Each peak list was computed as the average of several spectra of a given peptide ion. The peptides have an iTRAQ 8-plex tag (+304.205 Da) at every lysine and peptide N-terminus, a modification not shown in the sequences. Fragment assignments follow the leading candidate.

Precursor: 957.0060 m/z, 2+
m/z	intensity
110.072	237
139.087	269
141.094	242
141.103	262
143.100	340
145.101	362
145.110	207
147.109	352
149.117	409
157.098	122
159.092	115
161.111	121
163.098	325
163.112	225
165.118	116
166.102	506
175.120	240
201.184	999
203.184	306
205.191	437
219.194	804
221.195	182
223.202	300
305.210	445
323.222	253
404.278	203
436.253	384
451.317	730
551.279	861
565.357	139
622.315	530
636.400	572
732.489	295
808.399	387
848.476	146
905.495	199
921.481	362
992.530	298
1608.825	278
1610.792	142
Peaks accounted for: {"immonium W": 159.092, "intact tag": 305.210, "b1+": 436.253, "y1+": 451.317, "b2+": 551.279, "y2+": 565.357, "b3+": 622.315, "y3+": 636.400, "b4+": 808.399, "y5+": 848.476, "y6+": 905.495, "b5+": 921.481, "y7+": 992.530}
Candidate peptides:
1. MDAWLSGPN(deam)ANK (0.99)
Modifications: deamidation on N9 | Calculated mass: 1911.9974 Da | Organism: Escherichia coli | Residues whose order the peaks leave open: P8-N9

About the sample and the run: organism=Escherichia coli. Fragmentation was carried out by HCD.